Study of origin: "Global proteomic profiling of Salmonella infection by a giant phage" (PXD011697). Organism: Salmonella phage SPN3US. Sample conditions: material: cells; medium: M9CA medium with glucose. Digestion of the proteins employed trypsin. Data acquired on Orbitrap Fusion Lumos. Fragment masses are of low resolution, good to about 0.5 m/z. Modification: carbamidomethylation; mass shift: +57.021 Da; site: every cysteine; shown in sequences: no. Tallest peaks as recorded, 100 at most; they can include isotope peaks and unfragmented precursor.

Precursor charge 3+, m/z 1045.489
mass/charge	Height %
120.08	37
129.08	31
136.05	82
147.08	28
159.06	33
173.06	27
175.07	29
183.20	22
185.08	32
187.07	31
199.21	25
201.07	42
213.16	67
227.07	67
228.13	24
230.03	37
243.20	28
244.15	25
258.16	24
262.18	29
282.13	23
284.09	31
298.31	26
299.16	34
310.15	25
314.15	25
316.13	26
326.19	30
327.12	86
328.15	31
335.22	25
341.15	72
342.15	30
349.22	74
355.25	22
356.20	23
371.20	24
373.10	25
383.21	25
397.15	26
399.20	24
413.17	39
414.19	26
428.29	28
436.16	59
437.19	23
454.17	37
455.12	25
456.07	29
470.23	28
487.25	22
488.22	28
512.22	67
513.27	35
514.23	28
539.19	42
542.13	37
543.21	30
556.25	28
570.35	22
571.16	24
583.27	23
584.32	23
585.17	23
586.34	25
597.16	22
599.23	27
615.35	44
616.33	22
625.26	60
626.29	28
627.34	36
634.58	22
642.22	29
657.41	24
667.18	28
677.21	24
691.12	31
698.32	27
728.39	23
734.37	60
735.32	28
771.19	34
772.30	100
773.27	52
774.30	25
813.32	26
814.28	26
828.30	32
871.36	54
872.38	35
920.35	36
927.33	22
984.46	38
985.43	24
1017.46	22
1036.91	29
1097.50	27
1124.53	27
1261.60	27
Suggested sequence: NDPEWEGVESDLPDNPDQLLVFLYSDK
Confidence in the match: 0.99
Other candidates: none
PTMs: none
Chemical formula: C140H204N32O50
Calculated monoisotopic mass: 3133.4404 Da
Intensity explained: 36%
Protein: Uncharacterized protein (SPN3US_0177, G5DES0)
Ion assignments:
- y_1, 147.08
- y_2, 262.18
- y_3, 349.22
- y_3++, 175.07
- y_4, 512.22
- y_5, 625.26
- y_6, 772.30
- y_7, 871.36
- y_7++, 436.16
- y_8, 984.46
- y_9, 1097.50
- b_2, 230.03
- b_3, 327.12
- b_4, 456.07
- b_5, 642.22
- b_6, 771.19
- b_7, 828.30
- b_8, 927.33
- y_1-H2O, 129.08
- a_3, 299.16
- imm. F, 120.08
- imm. Y, 136.05
- imm. W, 159.06
- y_5 13C, 626.29
- y_6 13C, 773.27
- y_7 13C, 872.38
- y_8 13C, 985.43